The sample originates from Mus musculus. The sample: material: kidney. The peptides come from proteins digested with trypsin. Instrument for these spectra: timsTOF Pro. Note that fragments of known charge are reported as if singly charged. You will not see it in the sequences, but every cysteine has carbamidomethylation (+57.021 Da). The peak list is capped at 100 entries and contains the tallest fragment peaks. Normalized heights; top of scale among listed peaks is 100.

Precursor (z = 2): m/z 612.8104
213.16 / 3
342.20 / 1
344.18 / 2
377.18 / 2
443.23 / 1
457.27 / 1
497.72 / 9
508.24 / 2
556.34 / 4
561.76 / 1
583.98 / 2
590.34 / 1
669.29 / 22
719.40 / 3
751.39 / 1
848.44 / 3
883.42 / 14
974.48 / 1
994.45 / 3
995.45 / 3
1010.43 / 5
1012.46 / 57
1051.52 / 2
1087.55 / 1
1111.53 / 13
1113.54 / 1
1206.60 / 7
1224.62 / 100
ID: LVEK(hib)YESDR (strong, 90%)
Mods: hydroxyisobutyrylation on K4
Molecular formula: C53H85N13O20
Theoretical neutral mass: 1223.6034 Da
Error: +2.3 ppm
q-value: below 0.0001
Organism: Mus musculus
Measured neutral mass: 1223.606 Da
Ion assignments: y3 = 377.18, y5 = 669.29, y6 = 883.42, y7 = 1012.46, y8 = 1111.53, b2 = 213.16, b3 = 342.20, b4 = 556.34, b5 = 719.40, b6 = 848.44, y7-H2O = 994.45, y7-H2O^2+ = 497.72, parent = 1224.62, internal EK(hib) = 344.18